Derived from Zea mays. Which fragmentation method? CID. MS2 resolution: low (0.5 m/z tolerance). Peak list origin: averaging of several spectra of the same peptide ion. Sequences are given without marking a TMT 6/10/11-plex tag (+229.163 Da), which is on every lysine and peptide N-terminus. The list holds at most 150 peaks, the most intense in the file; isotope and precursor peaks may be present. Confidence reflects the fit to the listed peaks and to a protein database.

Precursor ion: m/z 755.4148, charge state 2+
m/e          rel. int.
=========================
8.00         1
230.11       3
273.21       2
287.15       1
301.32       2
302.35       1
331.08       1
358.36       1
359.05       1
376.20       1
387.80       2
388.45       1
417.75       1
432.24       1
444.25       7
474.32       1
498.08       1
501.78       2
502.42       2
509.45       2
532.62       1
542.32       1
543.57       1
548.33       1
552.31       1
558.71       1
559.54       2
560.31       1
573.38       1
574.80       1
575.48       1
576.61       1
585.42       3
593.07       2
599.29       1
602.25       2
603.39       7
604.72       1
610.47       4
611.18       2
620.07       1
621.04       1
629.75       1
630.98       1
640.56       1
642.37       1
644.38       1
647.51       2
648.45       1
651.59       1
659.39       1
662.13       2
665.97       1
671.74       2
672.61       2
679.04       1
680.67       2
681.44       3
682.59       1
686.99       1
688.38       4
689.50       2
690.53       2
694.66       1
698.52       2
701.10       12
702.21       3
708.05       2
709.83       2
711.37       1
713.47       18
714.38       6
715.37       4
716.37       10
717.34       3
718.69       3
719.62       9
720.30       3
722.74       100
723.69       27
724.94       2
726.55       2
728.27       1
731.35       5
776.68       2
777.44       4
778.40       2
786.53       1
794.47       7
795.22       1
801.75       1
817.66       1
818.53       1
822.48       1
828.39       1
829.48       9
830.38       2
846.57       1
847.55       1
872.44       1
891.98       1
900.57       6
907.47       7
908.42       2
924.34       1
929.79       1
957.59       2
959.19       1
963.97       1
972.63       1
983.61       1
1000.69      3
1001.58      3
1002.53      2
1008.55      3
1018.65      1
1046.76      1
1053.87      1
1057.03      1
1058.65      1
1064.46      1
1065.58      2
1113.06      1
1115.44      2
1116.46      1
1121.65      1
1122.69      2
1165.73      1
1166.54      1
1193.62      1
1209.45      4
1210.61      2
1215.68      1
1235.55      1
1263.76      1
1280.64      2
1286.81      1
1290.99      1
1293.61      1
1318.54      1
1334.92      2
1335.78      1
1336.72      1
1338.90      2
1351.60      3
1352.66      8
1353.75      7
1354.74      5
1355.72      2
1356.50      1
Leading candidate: ASNTILATGGYGR, firm
Mods: only the fixed ones | Monoisotopic mass: 1508.8150 Da | Explained intensity: 19% | Backbone bonds with an ion: 7 of 12 | Residues whose order the peaks leave open: A1-S2, G9-R13
Assigned peaks: 502.42: b3 | 509.45: y5 | 585.42: b4-H2O | 603.39: b4 | 681.44: y7 | 682.59: y7 isotope | 688.38: a5 | 698.52: b5-H2O | 716.37: b5 | 717.34: b5 isotope | 777.44: y8-NH3 | 778.40: y8-NH3 isotope | 794.47: y8 | 829.48: b6 | 830.38: b6 isotope | 900.57: b7 | 907.47: y9 | 908.42: y9 isotope | 1001.58: b8 | 1002.53: b8 isotope | 1008.55: y10 | 1122.69: y11